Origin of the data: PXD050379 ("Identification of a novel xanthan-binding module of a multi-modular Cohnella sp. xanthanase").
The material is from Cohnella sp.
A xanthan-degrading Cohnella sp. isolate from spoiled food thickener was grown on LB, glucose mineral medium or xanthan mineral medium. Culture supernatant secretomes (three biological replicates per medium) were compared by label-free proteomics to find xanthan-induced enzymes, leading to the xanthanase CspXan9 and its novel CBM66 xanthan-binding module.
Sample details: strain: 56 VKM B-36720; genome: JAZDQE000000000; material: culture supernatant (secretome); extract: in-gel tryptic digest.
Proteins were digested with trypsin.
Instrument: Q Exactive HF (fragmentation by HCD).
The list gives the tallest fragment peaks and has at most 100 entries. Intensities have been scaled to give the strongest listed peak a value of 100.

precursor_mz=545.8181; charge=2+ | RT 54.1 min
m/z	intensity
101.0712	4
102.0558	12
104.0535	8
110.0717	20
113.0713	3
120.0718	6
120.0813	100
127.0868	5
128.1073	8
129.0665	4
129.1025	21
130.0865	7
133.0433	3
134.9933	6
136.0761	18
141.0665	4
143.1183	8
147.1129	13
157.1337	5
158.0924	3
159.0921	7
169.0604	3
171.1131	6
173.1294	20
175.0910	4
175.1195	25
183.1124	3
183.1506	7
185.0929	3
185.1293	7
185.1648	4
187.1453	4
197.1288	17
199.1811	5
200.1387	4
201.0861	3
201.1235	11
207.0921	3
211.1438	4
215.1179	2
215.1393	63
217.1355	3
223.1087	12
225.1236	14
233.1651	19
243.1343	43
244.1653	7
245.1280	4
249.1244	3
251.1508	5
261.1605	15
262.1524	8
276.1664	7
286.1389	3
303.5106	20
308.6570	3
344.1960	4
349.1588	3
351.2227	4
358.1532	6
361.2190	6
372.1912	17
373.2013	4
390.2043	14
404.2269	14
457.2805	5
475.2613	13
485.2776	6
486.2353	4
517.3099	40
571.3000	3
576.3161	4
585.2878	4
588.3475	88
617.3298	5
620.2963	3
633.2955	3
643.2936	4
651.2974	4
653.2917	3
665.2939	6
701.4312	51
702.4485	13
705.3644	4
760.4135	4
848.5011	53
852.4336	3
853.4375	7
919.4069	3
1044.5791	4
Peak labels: 175.1195 y(1)+ +R, 276.1664 y(2)+ +T, 404.2269 y(3)+ +Q, 517.3099 y(4)+ +L, 588.3475 y(5)+ +A, 701.4312 y(6)+ +L, 351.2227 y(6)++, 848.5011 y(7)+ +F, 243.1343 b(2)+ +EL, 390.2043 b(3)+ +F, 158.0924 y(1)-NH3+, 225.1236 b(2)-H2O+, 372.1912 b(3)-H2O+, 485.2776 b(4)-H2O+, 102.0558 a(1)+, 215.1393 a(2)+, 157.1337 LA-CO internal, 185.1293 LA internal, 233.1651 LF-CO internal, 261.1605 LF internal, 101.0712 immonium Q, 120.0813 immonium F
Putative peptide: ELFLALQTR (99%)
Mods: none
Elemental formula: C50H83N13O14
Intensity explained: 58%
Bond coverage: 7 of 8
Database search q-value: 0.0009
Precursor neutral mass: 1089.622 Da